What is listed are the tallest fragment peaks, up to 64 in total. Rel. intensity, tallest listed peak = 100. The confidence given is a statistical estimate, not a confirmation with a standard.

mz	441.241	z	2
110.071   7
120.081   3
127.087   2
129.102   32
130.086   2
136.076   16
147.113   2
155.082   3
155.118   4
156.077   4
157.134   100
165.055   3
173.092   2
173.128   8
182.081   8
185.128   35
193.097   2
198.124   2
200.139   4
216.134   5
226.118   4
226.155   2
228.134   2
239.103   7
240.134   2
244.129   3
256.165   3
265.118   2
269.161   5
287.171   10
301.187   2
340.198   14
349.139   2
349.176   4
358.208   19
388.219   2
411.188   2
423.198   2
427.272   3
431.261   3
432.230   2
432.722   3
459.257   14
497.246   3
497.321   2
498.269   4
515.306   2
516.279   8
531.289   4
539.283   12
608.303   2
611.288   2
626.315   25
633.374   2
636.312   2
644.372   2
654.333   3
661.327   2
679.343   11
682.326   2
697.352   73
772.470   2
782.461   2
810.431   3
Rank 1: ALASKATGY
Chance of being right: 99%
Modified residues: none; Elemental formula: C39H64N10O13; Share of listed intensity explained: 69%; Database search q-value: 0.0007; Neutral mass: 880.467 Da
Interpreted peaks: 182.081 = y1; 239.103 = y2; 411.188 = y4; 539.283 = y5; 626.315 = y6; 697.352 = y7; 349.176 = y7^2+; 810.431 = y8; 185.128 = b2; 256.165 = b3; 608.303 = y6-H2O; 679.343 = y7-H2O; 157.134 = a2; 432.230 = p-H2O^2+; 432.722 = p-NH3^2+; 155.082 = AT-H2O internal; 173.092 = AT internal; 198.124 = SK-H2O internal; 200.139 = KA internal; 216.134 = SK internal; 269.161 = ASK-H2O internal; 287.171 = ASK internal; 301.187 = KAT internal; 358.208 = ASKA internal; 388.219 = SKAT internal; 136.076 = Imm-Y

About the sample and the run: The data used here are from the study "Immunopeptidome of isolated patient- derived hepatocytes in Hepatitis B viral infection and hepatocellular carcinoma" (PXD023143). Sample origin: Homo sapiens. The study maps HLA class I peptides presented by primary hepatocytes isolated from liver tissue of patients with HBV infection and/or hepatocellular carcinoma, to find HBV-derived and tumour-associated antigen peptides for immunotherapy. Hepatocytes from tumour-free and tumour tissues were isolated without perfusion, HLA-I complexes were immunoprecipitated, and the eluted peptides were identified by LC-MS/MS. Conditions of this sample: extract: HLA-I bound peptides (immunoprecipitation). Protease digestion: not performed. Acquired on Orbitrap Fusion Lumos with HCD.